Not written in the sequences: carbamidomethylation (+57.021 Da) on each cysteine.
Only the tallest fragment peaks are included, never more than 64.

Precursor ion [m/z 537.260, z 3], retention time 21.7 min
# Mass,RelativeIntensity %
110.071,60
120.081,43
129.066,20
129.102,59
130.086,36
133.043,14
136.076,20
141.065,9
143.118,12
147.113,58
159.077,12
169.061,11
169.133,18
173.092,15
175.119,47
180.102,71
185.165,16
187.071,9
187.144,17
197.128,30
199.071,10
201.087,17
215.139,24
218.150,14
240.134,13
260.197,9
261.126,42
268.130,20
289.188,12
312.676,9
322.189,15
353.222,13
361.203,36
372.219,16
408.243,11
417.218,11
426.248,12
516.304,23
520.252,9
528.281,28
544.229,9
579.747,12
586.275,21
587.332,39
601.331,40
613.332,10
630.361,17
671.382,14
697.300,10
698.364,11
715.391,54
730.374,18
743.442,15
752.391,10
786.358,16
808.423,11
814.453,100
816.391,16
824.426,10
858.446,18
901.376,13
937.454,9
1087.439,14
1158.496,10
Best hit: VLT[-18.0106]GVAGEDAECHAAK [moderate]
Precursor neutral mass: 1608.758 Da
Peaks accounted for:
147.113: y1 +K
218.150: y2 +A
289.188: y3 +A
426.248: y4 +H
586.275: y5 +C
786.358: y7 +AE
901.376: y8 +D
1087.439: y10 +GE
544.229: y10^2
1158.496: y11 +A
579.747: y11^2
353.222: b4
824.426: b9
129.102: y1-H2O
130.086: y1-NH3
697.300: y6-H2O
185.165: a2
240.134: internal T[-18.0106]GV
110.071: immonium H
133.043: immonium C(cam)

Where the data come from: Species: Homo sapiens. Sample conditions: strain: U2OS; material: cells; genotype: TMEM55B wild type-GFP expression (adenovirus); extract: GFP pull-down, gel band, chymotrypsin digest. Which instrument and fragmentation? Orbitrap Fusion Lumos and HCD.